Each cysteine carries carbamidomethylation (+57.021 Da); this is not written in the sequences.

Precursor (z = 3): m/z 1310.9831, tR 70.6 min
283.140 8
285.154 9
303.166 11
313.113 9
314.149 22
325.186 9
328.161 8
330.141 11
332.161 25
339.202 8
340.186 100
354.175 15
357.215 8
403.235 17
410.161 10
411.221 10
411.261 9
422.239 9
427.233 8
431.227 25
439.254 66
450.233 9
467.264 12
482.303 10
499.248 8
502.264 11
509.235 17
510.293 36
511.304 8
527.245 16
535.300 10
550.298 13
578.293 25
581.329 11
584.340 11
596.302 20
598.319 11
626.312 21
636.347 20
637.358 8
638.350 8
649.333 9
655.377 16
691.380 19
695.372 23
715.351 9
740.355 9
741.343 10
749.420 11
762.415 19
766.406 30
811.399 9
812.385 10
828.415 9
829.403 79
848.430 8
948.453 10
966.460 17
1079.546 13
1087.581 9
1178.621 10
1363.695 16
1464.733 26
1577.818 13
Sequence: AGQPIEVAPSFVFLASNQCSSYITGQVLHPN(deam)GGTVVNA
ID confidence: 75%
Marked peaks: 303.166 (y3), 829.403 (y9), 966.460 (y10), 1079.546 (y11), 1178.621 (y12), 1363.695 (y14), 1464.733 (y15), 1577.818 (y16), 354.175 (b4), 467.264 (b5), 596.302 (b6), 695.372 (b7), 766.406 (b8), 285.154 (y3-H2O), 811.399 (y9-H2O), 812.385 (y9-NH3), 948.453 (y10-H2O), 450.233 (b5-NH3), 578.293 (b6-H2O), 283.140 (GQP internal), 314.149 (PSF-H2O internal), 330.141 (SNQ internal), 332.161 (PSF internal), 339.202 (QPI internal), 340.186 (PIE internal), 357.215 (GTVV internal), 431.227 (PSFV internal), 439.254 (PIEV internal), 510.293 (PIEVA internal), 527.245 (PN(deam)GGTV internal), 691.380 (PSFVFL internal)

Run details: Proteins were subjected to digestion with trypsin. Dissociation method: HCD.